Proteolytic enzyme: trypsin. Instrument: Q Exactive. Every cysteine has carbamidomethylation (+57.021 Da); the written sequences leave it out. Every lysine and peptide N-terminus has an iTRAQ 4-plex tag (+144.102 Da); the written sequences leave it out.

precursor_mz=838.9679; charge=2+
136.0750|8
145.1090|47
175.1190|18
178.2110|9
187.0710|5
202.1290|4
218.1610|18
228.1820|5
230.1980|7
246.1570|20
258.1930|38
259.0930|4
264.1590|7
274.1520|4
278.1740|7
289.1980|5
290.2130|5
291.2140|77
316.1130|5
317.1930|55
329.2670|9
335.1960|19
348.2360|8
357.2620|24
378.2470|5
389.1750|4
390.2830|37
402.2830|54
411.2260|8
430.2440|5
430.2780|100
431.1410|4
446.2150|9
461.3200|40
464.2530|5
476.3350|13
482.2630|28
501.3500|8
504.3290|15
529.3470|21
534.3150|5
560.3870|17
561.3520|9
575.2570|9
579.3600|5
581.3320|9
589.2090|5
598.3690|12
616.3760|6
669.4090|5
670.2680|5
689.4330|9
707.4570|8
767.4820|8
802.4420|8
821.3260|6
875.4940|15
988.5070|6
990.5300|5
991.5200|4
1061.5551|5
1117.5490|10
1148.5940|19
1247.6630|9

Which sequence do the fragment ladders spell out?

The neutral mass of the precursor (m/z 838.9679, 2+) is 1675.921 Da.

From a start of water plus a proton (19.018), the y ions read from the C-terminal end:
y1 291.2140: +272.1962 = K(+144.10)
y2 390.2830: +99.0690 = V
y3 461.3200: +71.0370 = A
y4 560.3870: +99.0670 = V
y5 689.4330: +129.0460 = E
y? 875.4940: +186.0610 = a gap consistent with W, or A + D, or E + G
y? 990.5300: +115.0360 = D
y? 1061.5551: +71.0251 = A
y? 1148.5940: +87.0389 = S
y? 1247.6630: +99.0690 = V
Taking the last y ion from MH+ leaves 429.27 = a gap consistent with E + R, or V + W, after taking off the terminal +144.10

b ions: N-terminus first, starting mass one proton (1.007):
b1 246.1570: +245.1497 = T with the terminal +144.10
b2 317.1930: +71.0360 = A
b3 430.2780: +113.0850 = L/I
b4 529.3470: +99.0690 = V
b5 616.3760: +87.0290 = S
b? 802.4420: +186.0660 = a gap consistent with W, or A + D, or E + G
b? 988.5070: +186.0650 = a gap consistent with W, or A + D, or E + G
b? 1117.5490: +129.0420 = E

Reading, N- to C-terminus: TALVSAD[186.0650]EVAVK (unresolved stretches are given as masses). Mass does not tell L from I, so L stands for either.

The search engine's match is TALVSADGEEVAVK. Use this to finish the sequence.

GE weighs 186.064, for the gap of 186.0650.
Peptide mass: 1675.924 Da (calculated).

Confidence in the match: almost certain, 99%
Fragment matches:
| m/z | ion |
|---|---|
| 145.1090 | intact tag |
| 187.0710 | int. AD |
| 218.1610 | a_1 |
| 246.1570 | b_1 |
| 259.0930 | int. EE |
| 289.1980 | a_2 |
| 291.2140 | y_1 |
| 316.1130 | int. GEE |
| 317.1930 | b_2 |
| 390.2830 | y_2 |
| 402.2830 | a_3 |
| 430.2780 | b_3 |
| 431.1410 | int. DGEE |
| 461.3200 | y_3 |
| 501.3500 | a_4 |
| 529.3470 | b_4 |
| 560.3870 | y_4 |
| 598.3690 | b_5-H2O |
| 616.3760 | b_5 |
| 669.4090 | b_6-H2O |
| 689.4330 | y_5 |
| 802.4420 | b_7 |
| 875.4940 | y_7 |
| 988.5070 | b_9 |
| 990.5300 | y_8 |
| 1061.5551 | y_9 |
| 1117.5490 | b_10 |
| 1148.5940 | y_10 |
| 1247.6630 | y_11 |